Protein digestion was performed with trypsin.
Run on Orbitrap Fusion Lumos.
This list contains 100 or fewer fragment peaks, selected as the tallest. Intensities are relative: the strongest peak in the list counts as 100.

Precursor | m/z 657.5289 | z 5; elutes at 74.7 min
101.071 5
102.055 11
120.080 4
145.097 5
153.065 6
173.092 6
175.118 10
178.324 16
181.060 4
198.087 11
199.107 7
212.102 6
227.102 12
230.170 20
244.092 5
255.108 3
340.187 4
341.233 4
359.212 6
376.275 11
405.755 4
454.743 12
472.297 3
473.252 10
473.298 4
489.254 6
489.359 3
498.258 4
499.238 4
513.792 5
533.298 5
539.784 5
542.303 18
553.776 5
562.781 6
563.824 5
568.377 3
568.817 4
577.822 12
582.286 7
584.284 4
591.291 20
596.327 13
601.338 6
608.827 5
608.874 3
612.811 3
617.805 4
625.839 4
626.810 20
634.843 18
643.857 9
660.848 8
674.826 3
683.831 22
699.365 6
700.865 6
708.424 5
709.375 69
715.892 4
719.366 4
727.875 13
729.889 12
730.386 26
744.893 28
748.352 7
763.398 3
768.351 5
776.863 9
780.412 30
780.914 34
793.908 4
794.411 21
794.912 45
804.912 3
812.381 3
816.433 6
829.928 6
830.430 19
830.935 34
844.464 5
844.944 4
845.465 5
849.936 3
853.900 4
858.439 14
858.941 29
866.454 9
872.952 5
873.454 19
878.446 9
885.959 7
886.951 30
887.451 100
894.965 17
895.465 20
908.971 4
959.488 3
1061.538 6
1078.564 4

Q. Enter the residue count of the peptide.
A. 28 residues.

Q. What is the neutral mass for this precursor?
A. Applying (m/z − 1.00728) × 5 yields 3282.608 Da.

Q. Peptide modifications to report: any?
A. Yes, specifically a TMT 6/10/11-plex tag on the N-terminus and phosphorylation on S3.

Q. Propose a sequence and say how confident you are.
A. [TMT6plex]-RLS[Phospho]LESEGANEGATAAPELSALEEAFRR
Confidence in the match: secure

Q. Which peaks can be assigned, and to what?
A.
y1	175.12
y9	1078.56
y9^2	539.78
y10^2	596.33
y11^2	660.85
y12^2	709.38
y12^3	473.25
y13^2	744.89
y14^2	780.41
y15^2	830.94
y16^2	866.45
y17^2	894.97
y18^2	959.49
b5^2	454.74
b6^2	498.26
b7^2	562.78
b8^2	591.29
b9^2	626.81
b10^2	683.83
b11^2	748.35
b12^2	776.86
b13^2	812.38
y9-NH3	1061.54
y12-NH3^2	700.87
y17-H2O^2	885.96
b3-H3PO4	568.38
b4-H3PO4^2	341.23
b5-H3PO4^2	405.76
b6-H2O^2	489.25
b7-H3PO4^2	513.79
b7-H2O^2	553.78
b8-H3PO4^2	542.30
b8-H2O^2	582.29
b9-H3PO4^2	577.82
b9-H2O^2	617.81
b10-H3PO4^2	634.84
b10-H2O^2	674.83
b11-H3PO4^2	699.37
b12-H3PO4^2	727.88
b12-NH3^2	768.35
b13-H3PO4^2	763.40
b14-H2O^2	853.90
int(AT-CO)	145.10
int(AT)	173.09
int(PE-CO)	199.11
int(PE)	227.10
int(NE)	244.09
int(PEL)	340.19
imm. E	102.06
imm. F	120.08
cleaved tag	230.17
y14^2+i	780.91
y17^2+i	895.47

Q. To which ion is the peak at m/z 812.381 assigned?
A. The peak at m/z 812.381 comes from b13^2, that is, the first 13 residues (RLSLESEGANEGA), charge 2+.